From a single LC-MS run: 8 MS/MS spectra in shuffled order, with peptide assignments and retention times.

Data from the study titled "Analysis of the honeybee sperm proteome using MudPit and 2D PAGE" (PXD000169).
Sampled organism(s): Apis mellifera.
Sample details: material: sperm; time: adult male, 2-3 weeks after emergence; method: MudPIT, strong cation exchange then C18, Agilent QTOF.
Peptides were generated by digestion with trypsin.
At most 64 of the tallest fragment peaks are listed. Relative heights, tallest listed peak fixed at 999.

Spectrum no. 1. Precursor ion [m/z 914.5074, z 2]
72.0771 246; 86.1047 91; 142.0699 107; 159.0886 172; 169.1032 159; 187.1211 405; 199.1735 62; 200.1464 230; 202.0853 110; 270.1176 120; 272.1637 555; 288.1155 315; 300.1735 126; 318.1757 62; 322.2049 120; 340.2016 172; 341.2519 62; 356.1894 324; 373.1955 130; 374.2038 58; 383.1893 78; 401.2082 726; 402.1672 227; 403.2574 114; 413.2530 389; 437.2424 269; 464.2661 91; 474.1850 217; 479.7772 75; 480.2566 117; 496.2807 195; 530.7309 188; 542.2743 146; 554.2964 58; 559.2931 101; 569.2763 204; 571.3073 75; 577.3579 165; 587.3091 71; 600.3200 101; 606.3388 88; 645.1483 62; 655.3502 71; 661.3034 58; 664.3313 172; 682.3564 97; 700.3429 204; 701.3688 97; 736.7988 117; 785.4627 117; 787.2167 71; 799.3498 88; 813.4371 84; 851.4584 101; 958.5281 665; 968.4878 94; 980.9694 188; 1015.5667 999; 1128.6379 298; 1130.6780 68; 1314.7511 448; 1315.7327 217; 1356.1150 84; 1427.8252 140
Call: ITGEIWLGPNAVLAFAR
How sure: 99%
Peak annotations: {"b(3)": 272.1637, "int. TGE": 288.1155, "int. IW": 300.1735, "b(4)-H2O": 383.1893, "b(4)": 401.2082, "int. IWL": 413.2530, "y(4)": 464.2661, "y(9)(2+)": 479.7772, "b(5)-H2O": 496.2807, "y(5)": 577.3579, "b(6)-H2O": 682.3564, "b(6)": 700.3429, "a(7)": 785.4627, "b(7)": 813.4371, "y(9)": 958.5281, "y(10)": 1015.5667, "y(11)": 1128.6379, "y(12)": 1314.7511, "y(12) M+1": 1315.7327, "y(13)": 1427.8252}
Elution time: 33.0 minutes

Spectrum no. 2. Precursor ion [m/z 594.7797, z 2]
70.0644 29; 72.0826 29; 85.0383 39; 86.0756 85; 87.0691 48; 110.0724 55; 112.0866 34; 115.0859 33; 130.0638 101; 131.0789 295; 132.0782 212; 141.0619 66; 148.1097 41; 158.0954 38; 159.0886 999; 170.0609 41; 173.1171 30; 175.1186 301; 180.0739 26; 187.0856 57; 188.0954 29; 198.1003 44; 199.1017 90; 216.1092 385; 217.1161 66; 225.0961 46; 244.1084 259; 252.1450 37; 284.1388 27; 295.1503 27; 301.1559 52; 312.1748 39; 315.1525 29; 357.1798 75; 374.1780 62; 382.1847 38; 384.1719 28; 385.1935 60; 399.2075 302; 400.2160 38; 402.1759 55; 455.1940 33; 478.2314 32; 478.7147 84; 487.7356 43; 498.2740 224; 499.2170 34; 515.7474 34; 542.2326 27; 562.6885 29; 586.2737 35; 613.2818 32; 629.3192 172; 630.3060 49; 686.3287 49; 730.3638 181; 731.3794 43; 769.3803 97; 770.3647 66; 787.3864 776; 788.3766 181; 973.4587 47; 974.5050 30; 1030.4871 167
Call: SAGWGTMVSHR
How sure: 99%
Peak annotations: {"Imm-V": 72.0826, "Imm-H": 110.0724, "Imm-R-NH3": 112.0866, "a(2)": 131.0789, "b(2)-H2O": 141.0619, "y(1)-NH3": 158.0954, "y(1)": 175.1186, "int. GW-CO": 216.1092, "int. GW-CO M+1": 217.1161, "int. SH": 225.0961, "int. GW": 244.1084, "y(2)-NH3": 295.1503, "y(2)": 312.1748, "a(4)": 374.1780, "y(3)-NH3": 382.1847, "b(4)-H2O": 384.1719, "y(7)-H2O(2+)": 385.1935, "y(3)": 399.2075, "y(3) M+1": 400.2160, "b(4)": 402.1759, "y(8)-H2O(2+)": 478.2314, "y(8)-NH3(2+)": 478.7147, "y(4)": 498.2740, "y(9)(2+)": 515.7474, "b(6)-H2O": 542.2326, "p-NH3(2+)": 586.2737, "y(5)": 629.3192, "y(6)": 730.3638, "y(6) M+1": 731.3794, "y(7)-H2O": 769.3803, "y(7)-NH3": 770.3647, "y(7)": 787.3864, "y(7) M+1": 788.3766, "y(8)": 973.4587, "y(9)": 1030.4871}
Elution time: 8.9 minutes

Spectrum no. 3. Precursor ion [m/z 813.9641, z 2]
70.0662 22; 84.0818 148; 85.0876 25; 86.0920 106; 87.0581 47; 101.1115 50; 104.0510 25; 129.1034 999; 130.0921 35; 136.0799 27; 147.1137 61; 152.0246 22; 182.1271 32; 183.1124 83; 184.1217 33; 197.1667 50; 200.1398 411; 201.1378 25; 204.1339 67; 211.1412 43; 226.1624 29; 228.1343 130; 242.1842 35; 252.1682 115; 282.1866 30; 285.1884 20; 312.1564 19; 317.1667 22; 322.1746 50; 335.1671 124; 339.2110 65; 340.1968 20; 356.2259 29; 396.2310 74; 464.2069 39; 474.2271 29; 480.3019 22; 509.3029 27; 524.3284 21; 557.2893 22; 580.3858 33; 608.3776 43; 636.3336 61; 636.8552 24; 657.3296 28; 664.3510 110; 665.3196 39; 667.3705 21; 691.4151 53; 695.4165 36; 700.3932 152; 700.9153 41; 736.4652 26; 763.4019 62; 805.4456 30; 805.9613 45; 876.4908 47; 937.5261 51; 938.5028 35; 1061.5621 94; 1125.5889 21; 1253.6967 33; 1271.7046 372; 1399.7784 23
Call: NLKPLGQLVSLEMGK
How sure: 99%
Peak annotations: {"Imm-P": 70.0662, "Imm-K-NH3": 84.0818, "a(1)": 87.0581, "Imm-M": 104.0510, "y(1)-H2O": 129.1034, "y(1)": 147.1137, "a(2)": 200.1398, "y(2)": 204.1339, "int. PL": 211.1412, "b(2)": 228.1343, "int. LK": 242.1842, "y(3)-H2O": 317.1667, "y(3)": 335.1671, "b(3)-NH3": 339.2110, "b(3)": 356.2259, "y(4)": 464.2069, "int. PLGQL": 509.3029, "int. PLGQLV": 608.3776, "y(12)(2+)": 636.3336, "y(6)": 664.3510, "y(13)-H2O(2+)": 691.4151, "y(13)(2+)": 700.3932, "y(7)": 763.4019, "p-NH3(2+)": 805.4456, "y(8)": 876.4908, "y(10)": 1061.5621, "y(12)-H2O": 1253.6967, "y(12)": 1271.7046, "y(13)": 1399.7784}
Elution time: 24.0 minutes

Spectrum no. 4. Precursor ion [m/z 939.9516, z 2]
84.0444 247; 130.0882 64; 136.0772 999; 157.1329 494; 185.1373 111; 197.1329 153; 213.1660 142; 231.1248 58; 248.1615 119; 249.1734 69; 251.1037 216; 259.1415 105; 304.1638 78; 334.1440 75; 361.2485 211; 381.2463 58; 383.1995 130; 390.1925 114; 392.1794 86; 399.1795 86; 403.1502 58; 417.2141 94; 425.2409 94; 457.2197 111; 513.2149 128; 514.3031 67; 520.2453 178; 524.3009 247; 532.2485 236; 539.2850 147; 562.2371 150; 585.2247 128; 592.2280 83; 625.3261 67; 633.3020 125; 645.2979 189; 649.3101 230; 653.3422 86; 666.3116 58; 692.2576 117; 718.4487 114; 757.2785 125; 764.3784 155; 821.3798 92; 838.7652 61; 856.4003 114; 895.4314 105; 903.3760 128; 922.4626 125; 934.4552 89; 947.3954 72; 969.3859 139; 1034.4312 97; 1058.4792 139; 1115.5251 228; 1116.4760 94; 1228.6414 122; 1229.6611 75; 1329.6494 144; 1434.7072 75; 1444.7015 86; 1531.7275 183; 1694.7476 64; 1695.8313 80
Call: ALYSDTLGEFEEYITK
How sure: 99%
Peak annotations: {"Imm-E-H2O": 84.0444, "y(1)-NH3": 130.0882, "Imm-Y": 136.0772, "a(2)": 157.1329, "y(2)-NH3": 231.1248, "y(2)": 248.1615, "int. YS": 251.1037, "y(3)": 361.2485, "b(4)-H2O": 417.2141, "y(4)": 524.3009, "b(5)-H2O": 532.2485, "b(6)-H2O": 633.3020, "y(5)": 653.3422, "b(7)": 764.3784, "b(8)": 821.3798, "y(15)-H2O(2+)": 895.4314, "y(8)": 1058.4792, "y(9)": 1115.5251, "y(10)": 1228.6414, "y(10) M+1": 1229.6611, "y(11)": 1329.6494, "y(12)": 1444.7015, "y(13)": 1531.7275, "y(14)": 1694.7476}
Elution time: 29.1 minutes

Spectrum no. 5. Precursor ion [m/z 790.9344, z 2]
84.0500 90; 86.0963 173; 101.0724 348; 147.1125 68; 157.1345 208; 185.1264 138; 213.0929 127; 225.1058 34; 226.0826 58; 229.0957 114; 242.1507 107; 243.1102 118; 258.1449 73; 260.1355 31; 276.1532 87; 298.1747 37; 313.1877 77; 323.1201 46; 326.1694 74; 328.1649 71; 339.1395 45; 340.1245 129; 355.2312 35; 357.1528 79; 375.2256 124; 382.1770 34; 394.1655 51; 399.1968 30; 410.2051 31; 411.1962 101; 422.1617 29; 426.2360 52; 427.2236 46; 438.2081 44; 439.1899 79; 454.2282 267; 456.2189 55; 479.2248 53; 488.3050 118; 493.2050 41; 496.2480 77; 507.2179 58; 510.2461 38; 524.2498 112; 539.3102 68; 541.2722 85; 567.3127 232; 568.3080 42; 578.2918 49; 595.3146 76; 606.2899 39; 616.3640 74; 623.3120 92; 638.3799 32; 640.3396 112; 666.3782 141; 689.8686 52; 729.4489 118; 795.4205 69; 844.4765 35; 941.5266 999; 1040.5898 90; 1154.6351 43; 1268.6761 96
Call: ALQNNVPDIQIVEK
How sure: 99%
Peak annotations: {"Imm-L/I": 86.0963, "Imm-Q": 101.0724, "y(1)": 147.1125, "a(2)": 157.1345, "b(2)": 185.1264, "int. NN": 229.0957, "int. LQ": 242.1507, "int. QN": 243.1102, "y(2)-H2O": 258.1449, "y(2)": 276.1532, "b(3)": 313.1877, "int. PDI": 326.1694, "int. NNV": 328.1649, "int. IQI": 355.2312, "int. QNN": 357.1528, "y(3)": 375.2256, "b(4)-NH3": 410.2051, "b(4)": 427.2236, "int. PDIQ": 454.2282, "int. QNNV": 456.2189, "y(4)": 488.3050, "b(5)-NH3": 524.2498, "b(5)": 541.2722, "int. PDIQI": 567.3127, "int. PDIQI M+1": 568.3080, "y(5)": 616.3640, "b(6)-NH3": 623.3120, "b(6)": 640.3396, "int. PDIQIV": 666.3782, "y(12)-H2O(2+)": 689.8686, "y(6)": 729.4489, "y(7)": 844.4765, "y(8)": 941.5266, "y(9)": 1040.5898, "y(10)": 1154.6351, "y(11)": 1268.6761}
Elution time: 18.3 minutes

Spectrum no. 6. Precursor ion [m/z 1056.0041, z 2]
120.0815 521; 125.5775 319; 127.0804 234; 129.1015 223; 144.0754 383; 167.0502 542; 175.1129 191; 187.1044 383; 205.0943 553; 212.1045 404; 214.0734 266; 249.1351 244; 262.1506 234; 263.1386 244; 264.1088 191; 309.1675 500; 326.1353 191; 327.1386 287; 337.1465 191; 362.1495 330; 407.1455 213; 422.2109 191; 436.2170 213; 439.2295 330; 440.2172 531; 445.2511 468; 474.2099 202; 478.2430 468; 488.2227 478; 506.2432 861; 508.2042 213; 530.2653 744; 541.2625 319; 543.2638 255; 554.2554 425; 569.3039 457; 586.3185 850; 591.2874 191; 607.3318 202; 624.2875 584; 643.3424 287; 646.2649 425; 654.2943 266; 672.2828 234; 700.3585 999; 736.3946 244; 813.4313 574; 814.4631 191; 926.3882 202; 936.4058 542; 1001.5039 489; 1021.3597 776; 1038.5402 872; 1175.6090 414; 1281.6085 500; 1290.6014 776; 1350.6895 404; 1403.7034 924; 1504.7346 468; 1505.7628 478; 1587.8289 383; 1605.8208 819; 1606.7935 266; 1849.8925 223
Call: FGSDVTTIDSSSTIGGPNIDK
How sure: 99%
Peak annotations: {"Imm-F": 120.0815, "y(1)-H2O": 129.1015, "b(2)": 205.0943, "int. PN": 212.1045, "b(4)": 407.1455, "int. PNID": 440.2172, "b(5)-H2O": 488.2227, "b(5)": 506.2432, "y(5)-NH3": 569.3039, "y(5)": 586.3185, "y(6)": 643.3424, "y(7)": 700.3585, "y(8)": 813.4313, "b(9)": 936.4058, "y(10)": 1001.5039, "y(12)": 1175.6090, "y(13)": 1290.6014, "y(14)": 1403.7034, "y(15)": 1504.7346, "y(15) M+1": 1505.7628, "y(16)-H2O": 1587.8289, "y(16)": 1605.8208, "b(19)": 1849.8925}
Elution time: 17.4 minutes

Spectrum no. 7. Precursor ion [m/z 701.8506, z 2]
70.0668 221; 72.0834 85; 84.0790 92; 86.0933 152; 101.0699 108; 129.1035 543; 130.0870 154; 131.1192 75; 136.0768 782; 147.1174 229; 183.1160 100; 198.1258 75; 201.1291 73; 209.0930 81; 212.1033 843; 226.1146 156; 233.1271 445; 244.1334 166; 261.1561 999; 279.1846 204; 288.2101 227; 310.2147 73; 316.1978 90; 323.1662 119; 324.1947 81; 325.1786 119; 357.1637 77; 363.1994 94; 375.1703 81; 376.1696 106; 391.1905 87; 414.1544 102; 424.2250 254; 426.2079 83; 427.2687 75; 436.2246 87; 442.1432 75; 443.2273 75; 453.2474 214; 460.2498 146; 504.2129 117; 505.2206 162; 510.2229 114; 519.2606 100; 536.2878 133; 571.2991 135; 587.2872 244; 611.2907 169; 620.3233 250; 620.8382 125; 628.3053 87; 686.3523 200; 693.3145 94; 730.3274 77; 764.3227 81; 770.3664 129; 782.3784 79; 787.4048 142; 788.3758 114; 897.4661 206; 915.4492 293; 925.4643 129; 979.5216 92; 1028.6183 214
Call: YPNLQTVYYNK
How sure: 99%
Peak annotations: {"Imm-P": 70.0668, "Imm-V": 72.0834, "Imm-K-NH3": 84.0790, "Imm-Q": 101.0699, "y(1)-H2O": 129.1035, "y(1)-NH3": 130.0870, "Imm-Y": 136.0768, "y(1)": 147.1174, "int. TV-H2O": 183.1160, "int. TV": 201.1291, "int. PN": 212.1033, "a(2)": 233.1271, "y(2)-NH3": 244.1334, "y(2)": 261.1561, "b(3)-H2O": 357.1637, "b(3)": 375.1703, "y(3)": 424.2250, "int. VYY": 426.2079, "int. PNLQ": 453.2474, "y(4)": 587.2872, "y(10)(2+)": 620.3233, "y(5)": 686.3523, "y(6)-NH3": 770.3664, "y(6)": 787.4048, "y(7)-H2O": 897.4661, "y(7)": 915.4492, "b(8)": 979.5216}
Elution time: 14.8 minutes

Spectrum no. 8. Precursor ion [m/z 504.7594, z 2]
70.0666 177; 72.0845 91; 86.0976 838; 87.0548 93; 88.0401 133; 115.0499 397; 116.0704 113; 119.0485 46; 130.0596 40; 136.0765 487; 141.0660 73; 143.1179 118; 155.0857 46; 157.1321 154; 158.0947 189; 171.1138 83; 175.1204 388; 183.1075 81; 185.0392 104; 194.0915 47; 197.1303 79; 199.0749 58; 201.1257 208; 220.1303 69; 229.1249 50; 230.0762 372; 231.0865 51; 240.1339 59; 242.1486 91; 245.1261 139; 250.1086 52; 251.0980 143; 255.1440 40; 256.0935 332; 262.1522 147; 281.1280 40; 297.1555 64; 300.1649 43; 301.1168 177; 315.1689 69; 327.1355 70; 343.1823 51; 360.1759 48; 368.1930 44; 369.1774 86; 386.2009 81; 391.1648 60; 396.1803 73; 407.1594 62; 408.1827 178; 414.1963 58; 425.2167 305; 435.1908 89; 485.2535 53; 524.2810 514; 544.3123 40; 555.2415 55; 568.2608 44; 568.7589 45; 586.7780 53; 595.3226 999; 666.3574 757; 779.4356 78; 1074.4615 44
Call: GGDLAAVYSR
How sure: 99%
Peak annotations: {"Imm-L/I": 86.0976, "a(2)": 87.0548, "Imm-D": 88.0401, "b(2)": 115.0499, "Imm-Y": 136.0765, "int. AV-CO": 143.1179, "y(1)-NH3": 158.0947, "int. AV": 171.1138, "y(1)": 175.1204, "b(3)": 230.0762, "int. AAV": 242.1486, "y(2)-NH3": 245.1261, "int. YS": 251.0980, "y(2)": 262.1522, "a(5)": 386.2009, "b(5)-H2O": 396.1803, "y(3)-NH3": 408.1827, "b(5)": 414.1963, "y(3)": 425.2167, "y(4)": 524.2810, "y(5)": 595.3226, "y(6)": 666.3574, "y(7)": 779.4356}
Elution time: 10.9 minutes